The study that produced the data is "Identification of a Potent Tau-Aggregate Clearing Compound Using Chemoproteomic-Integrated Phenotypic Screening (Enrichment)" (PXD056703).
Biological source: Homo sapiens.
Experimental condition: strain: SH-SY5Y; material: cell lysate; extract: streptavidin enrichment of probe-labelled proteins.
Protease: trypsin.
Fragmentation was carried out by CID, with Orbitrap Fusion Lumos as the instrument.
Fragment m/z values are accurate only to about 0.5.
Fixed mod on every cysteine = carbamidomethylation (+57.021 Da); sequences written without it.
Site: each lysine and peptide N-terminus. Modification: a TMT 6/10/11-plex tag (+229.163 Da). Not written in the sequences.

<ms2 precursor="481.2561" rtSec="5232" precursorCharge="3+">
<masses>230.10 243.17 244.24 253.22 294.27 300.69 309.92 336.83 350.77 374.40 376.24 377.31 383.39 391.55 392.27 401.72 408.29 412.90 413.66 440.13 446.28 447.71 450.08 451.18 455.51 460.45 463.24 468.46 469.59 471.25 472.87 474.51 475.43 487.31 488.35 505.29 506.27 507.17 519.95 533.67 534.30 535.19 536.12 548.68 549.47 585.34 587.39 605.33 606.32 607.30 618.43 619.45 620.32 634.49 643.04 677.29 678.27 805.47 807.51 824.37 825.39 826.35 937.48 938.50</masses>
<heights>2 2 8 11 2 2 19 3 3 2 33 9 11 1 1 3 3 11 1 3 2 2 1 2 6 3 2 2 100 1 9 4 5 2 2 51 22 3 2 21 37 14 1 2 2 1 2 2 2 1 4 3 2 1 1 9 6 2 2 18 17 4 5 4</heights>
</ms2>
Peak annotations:
| m/z | ion |
|---|---|
| 376.24 | y1 +K |
| 937.48 | y7 |
| 938.50 | b6 |
| 294.27 | y4-H2O(2+) |
| 805.47 | y6-H2O |
| 469.59 | y7(2+) or b6(2+) |
| 505.29 | b2 or b7(2+) |
| 533.67 | b8(2+) or y8(2+) |
Candidates:
- M[Oxidation]QNSMTAGK (50%)
- MQNSM[Oxidation]TAGK (10%)
- DCIEQVRHR (5%)